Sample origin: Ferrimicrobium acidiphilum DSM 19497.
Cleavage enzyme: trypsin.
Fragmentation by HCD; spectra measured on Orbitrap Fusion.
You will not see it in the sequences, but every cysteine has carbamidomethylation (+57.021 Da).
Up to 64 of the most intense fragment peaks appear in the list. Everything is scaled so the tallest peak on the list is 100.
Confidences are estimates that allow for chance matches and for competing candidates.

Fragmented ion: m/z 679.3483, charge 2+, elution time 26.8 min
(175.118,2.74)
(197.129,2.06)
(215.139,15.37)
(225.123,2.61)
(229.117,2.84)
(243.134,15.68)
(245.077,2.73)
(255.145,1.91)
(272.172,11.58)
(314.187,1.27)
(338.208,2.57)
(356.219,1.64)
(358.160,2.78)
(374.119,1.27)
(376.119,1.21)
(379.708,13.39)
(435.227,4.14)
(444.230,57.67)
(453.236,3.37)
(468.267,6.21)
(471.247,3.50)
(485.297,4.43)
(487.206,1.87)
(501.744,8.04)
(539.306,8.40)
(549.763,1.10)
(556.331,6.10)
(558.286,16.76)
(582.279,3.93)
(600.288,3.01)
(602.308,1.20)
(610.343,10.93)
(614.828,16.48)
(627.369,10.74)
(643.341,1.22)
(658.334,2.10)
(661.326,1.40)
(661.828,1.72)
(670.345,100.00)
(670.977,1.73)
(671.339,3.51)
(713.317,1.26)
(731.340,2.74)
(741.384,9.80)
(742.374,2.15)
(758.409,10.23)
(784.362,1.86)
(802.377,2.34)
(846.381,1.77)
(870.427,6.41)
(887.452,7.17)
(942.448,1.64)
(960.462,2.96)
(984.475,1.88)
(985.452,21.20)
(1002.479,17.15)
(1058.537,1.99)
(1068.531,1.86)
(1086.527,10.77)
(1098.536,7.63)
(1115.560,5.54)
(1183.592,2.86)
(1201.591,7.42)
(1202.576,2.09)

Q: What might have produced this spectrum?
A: ELIDEMAAGRPR
Certainty: secure, 99%

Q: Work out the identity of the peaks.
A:
  175.12 y1+
  215.14 a2+
  225.12 b2-H2O+
  229.12 internal-ID
  243.13 b2+
  245.08 internal-DE
  255.15 y2-NH3+
  272.17 y2+
  314.19 y6++
  338.21 b3-H2O+
  356.22 b3+
  358.16 internal-IDE
  376.12 internal-DEM
  379.71 y7++
  435.23 y8-H2O++
  444.23 y8++
  453.24 b4-H2O+
  468.27 y4-NH3+
  471.25 b4+
  485.30 y4+
  501.74 y9++
  539.31 y5-NH3+
  556.33 y5+
  558.29 y10++
  582.28 b5-H2O+
  600.29 b5+
  610.34 y6-NH3+
  614.83 y11++
  627.37 y6+
  670.35 precursor-H2O++
  713.32 b6-H2O+
  741.38 y7-NH3+
  758.41 y7+
  784.36 b7-H2O+
  870.43 y8-NH3+
  887.45 y8+
  984.48 y9-H2O+
  985.45 y9-NH3+
  1002.48 y9+
  1058.54 a10+
  1086.53 b10+
  1098.54 y10-NH3+
  1115.56 y10+

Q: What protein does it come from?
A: Ketol-acid reductoisomerase (NADP(+)) (ilvC, A0A0D8FW30), residues 290 to 301.

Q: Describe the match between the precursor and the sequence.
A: Taking 679.3483 as the calculated m/z, the error equals 0.0 ppm.

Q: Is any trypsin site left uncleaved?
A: None.